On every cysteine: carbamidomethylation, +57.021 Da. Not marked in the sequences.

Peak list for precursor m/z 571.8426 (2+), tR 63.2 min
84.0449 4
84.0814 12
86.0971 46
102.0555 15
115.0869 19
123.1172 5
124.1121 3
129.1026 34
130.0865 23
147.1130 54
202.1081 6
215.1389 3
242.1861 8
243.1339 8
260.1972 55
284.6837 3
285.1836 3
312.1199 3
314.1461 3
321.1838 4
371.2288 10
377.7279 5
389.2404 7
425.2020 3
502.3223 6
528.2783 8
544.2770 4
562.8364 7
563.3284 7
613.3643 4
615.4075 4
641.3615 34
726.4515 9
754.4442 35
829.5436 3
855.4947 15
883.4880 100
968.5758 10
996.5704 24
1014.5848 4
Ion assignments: y1 +K at 147.1130, y2 +L at 260.1972, y3 +E at 389.2404, y4 +L at 502.3223, y5 +L at 615.4075, b4 at 528.2783, b5 +L at 641.3615, b5^2+ at 321.1838, b6 +L at 754.4442, b6^2+ at 377.7279, b7 +E at 883.4880, b8 +L at 996.5704, y1-18 at 129.1026, y1-17 at 130.0865, y2-18 at 242.1861, y3-18 at 371.2288, a1 at 102.0555, a5 at 613.3643, a6 at 726.4515, a7 at 855.4947, a8 at 968.5758, prec-18^2+ at 562.8364, prec-17^2+ at 563.3284, internal-LE-28 at 215.1389, internal-LE at 243.1339, imm(E-18) at 84.0449, imm(K-17) at 84.0814, imm(L/I) at 86.0971
Likeliest peptide: [Acetyl]-SRLELLELK
Conf.: more likely than not, 75%
Observed mass: 1141.671 Da

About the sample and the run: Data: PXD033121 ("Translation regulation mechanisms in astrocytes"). Biological source: Mus musculus. Protease used: trypsin. Peptides were fragmented with HCD and the spectra were recorded on Q Exactive HF.